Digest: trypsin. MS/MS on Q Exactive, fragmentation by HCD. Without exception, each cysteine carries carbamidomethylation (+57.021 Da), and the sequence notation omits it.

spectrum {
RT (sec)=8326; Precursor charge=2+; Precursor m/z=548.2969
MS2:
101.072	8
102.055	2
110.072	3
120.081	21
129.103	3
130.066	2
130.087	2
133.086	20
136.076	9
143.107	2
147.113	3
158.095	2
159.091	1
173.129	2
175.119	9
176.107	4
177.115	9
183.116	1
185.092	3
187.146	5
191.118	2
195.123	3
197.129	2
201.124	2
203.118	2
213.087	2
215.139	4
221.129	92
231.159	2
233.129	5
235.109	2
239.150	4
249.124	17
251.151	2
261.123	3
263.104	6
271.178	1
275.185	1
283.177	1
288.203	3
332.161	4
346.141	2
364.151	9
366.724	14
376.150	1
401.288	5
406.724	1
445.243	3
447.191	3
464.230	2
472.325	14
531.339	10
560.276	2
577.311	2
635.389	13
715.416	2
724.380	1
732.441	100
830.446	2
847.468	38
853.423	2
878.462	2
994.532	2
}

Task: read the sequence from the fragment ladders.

Given a precursor m/z of 548.2969 and a charge of 2+, the neutral mass equals 1094.579 Da.

y series from the C-terminal end, starting value H2O + H+ (19.018):
y1 175.119: +156.101 = R
y2 288.203: +113.084 = L/I
y3 401.288: +113.085 = L/I
y4 472.325: +71.037 = A
y5 635.389: +163.064 = Y
y6 732.441: +97.052 = P
y7 847.468: +115.027 = D
y8 994.532: +147.064 = F
Gap from the last y ion to MH+: 101.05 = T

b ions, from the N-terminus, starting at a proton (1.007):
b2 249.124: +248.117 = a gap (could be F + T, in either order)
b3 364.151: +115.027 = D

Matched to TFDPYAIIR, 1094.576 Da calc. The ladders do not distinguish L from I.

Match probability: 99%
What each peak is:
732.441	y6
221.129	a2
847.468	y7
120.081	immonium F
249.124	b2
366.724	y6 2+
472.325	y4
635.389	y5
175.119	y1
136.076	immonium Y
364.151	b3
263.104	FD internal
233.129	PY-CO internal
401.288	y3
332.161	PYA internal
288.203	y2
185.092	DP-CO internal
261.123	PY internal
447.191	DPYA internal
445.243	PYAI internal
715.416	y6-NH3
213.087	DP internal
994.532	y8
830.446	y7-NH3
235.109	YA internal
346.141	b3-H2O
376.150	DPY internal
271.178	y2-NH3